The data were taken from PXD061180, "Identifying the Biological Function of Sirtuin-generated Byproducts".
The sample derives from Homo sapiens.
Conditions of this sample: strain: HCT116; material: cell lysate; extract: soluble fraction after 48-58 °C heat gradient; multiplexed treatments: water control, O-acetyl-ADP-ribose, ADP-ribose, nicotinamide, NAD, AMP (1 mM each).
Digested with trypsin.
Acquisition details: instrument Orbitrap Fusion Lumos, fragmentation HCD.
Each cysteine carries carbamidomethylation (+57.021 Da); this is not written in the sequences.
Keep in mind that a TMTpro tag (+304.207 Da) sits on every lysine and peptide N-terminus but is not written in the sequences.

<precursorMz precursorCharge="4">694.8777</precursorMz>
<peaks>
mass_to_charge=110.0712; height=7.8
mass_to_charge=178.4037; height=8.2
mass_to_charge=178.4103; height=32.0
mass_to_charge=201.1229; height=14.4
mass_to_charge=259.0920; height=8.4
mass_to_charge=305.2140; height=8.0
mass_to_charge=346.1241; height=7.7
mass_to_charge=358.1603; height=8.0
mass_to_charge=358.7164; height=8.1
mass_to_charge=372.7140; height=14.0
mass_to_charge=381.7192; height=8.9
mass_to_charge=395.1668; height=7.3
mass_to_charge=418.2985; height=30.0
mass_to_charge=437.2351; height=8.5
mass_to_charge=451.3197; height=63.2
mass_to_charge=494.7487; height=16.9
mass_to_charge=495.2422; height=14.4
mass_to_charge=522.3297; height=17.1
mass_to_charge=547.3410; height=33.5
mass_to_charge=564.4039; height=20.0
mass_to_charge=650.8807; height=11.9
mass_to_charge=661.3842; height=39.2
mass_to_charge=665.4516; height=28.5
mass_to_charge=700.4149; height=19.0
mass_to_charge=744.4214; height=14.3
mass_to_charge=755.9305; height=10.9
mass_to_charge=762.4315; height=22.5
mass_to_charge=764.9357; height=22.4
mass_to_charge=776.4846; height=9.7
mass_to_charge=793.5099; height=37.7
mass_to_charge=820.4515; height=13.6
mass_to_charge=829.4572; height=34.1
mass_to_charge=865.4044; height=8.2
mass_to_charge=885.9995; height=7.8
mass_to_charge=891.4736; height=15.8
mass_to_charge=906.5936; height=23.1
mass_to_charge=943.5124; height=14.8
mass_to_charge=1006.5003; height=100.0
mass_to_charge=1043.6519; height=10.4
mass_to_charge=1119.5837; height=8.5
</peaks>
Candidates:
1. LENTEDIEEVEQHIQTIK, 99%
Theoretical neutral mass: 2775.4787 Da
Mass error: +1.1 ppm
Bond coverage: 16 of 17
Protein match: Lysosomal cobalamin transport escort protein LMBD1 (LMBRD1, Q9NUN5)
Location: 235-252
Organism: Homo sapiens
Neutral mass: 2775.482 Da
Order not shown by the fragments: E11-Q12
Peaks accounted for: 110.0712 (imm(H)), 259.0920 (int. EE), 305.2140 (tag ion), 346.1241 (int. TED), 358.1603 (int. EDI), 395.1668 (int. EQH), 418.2985 (b1), 451.3197 (y1), 522.3297 (y6(2+)), 547.3410 (b2), 564.4039 (y2), 650.8807 (y8(2+)), 661.3842 (b3), 665.4516 (y3), 700.4149 (y9(2+)), 744.4214 (b4-18), 755.9305 (y10-18(2+)), 762.4315 (b4), 764.9357 (y10(2+)), 776.4846 (y4-17), 793.5099 (y4), 820.4515 (y11-18(2+)), 829.4572 (y11(2+)), 885.9995 (y12(2+)), 891.4736 (b5), 906.5936 (y5), 943.5124 (y13(2+)), 1006.5003 (b6), 1043.6519 (y6), 1119.5837 (b7)